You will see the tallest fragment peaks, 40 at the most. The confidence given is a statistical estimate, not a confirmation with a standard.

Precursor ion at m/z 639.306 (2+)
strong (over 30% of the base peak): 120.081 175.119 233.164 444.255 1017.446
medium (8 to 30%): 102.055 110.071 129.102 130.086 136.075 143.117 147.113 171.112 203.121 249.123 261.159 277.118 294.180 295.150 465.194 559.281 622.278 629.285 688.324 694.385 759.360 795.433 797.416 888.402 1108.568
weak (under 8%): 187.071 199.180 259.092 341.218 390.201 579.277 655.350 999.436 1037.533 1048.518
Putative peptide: LFEEAEDPATR
Certainty: very high
Molecular formula: C55H84N14O21; Monoisotopic mass: 1276.5935 Da; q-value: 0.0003; Protein: Serine/threonine-protein phosphatase 2A 55 kDa regulatory subunit B (LOC116298667, A0A6P8I6U5); Protein positions: 265-275; Neutral mass: 1276.597 Da; Residues the ladder does not order: L1-F2, P8-T10
Identified fragments: imm E 102.06; imm F 120.08; y1 175.12; a2 233.16; FE-CO internal 249.12; EE internal 259.09; b2 261.16; FE internal 277.12; b3 390.20; y4 444.26; y5 559.28; y6 688.32; y7 759.36; y8 888.40; y9-H2O 999.44; y9 1017.45

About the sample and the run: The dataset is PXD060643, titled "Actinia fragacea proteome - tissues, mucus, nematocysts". Material from Actinia fragacea was analysed. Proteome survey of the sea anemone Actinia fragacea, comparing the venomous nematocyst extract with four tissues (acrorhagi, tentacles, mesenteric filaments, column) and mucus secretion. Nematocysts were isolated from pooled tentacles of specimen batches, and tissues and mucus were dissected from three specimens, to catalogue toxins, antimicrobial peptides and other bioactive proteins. Recorded for this sample: material: nematocysts; extract: SDT buffer protein extract, trypsin digest. The peptides result from digestion with trypsin. What were the spectra measured on? Q Exactive HF.